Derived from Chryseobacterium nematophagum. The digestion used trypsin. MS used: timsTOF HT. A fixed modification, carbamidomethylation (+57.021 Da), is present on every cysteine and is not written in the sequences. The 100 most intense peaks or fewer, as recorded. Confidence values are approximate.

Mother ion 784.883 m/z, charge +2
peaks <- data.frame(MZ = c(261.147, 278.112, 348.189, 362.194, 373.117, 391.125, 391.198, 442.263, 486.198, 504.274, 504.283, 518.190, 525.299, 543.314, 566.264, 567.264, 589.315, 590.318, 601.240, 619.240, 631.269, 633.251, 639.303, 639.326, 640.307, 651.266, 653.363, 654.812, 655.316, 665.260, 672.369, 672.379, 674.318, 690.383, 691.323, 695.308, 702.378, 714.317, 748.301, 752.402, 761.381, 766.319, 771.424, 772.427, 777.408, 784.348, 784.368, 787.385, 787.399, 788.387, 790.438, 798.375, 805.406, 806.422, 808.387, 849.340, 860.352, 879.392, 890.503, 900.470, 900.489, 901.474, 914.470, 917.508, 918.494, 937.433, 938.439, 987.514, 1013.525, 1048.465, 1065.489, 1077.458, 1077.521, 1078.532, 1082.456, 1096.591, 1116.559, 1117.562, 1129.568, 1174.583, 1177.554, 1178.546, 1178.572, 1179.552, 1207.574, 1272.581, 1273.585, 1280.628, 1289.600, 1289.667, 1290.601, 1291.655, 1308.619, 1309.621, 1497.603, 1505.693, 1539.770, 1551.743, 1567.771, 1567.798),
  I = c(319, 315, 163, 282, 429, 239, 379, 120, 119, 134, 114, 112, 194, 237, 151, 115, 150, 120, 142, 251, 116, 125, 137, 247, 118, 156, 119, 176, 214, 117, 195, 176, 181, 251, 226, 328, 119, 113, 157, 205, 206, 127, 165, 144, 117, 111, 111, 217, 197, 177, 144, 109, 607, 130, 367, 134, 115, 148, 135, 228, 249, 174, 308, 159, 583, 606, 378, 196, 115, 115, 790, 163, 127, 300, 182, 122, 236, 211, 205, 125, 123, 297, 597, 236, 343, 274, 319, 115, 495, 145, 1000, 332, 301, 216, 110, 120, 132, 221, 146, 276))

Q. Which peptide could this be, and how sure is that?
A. YNILQEIESMNSK - 99%

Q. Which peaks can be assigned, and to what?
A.
* 278.112 = b2
* 348.189 = y3
* 391.198 = b3
* 504.283 = b4
* 566.264 = y5
* 567.264 = y5 isotope
* 695.308 = y6
* 761.381 = b6
* 808.387 = y7
* 937.433 = y8
* 938.439 = y8 isotope
* 1048.465 = y9-NH3
* 1065.489 = y9
* 1178.572 = y10
* 1291.655 = y11

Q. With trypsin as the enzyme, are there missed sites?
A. No missed cleavages.

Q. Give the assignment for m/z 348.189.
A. Peak m/z 348.189 -> y3: the last 3 residues (NSK), charge 1+.

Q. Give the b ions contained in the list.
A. b2, b3, b4 and b6.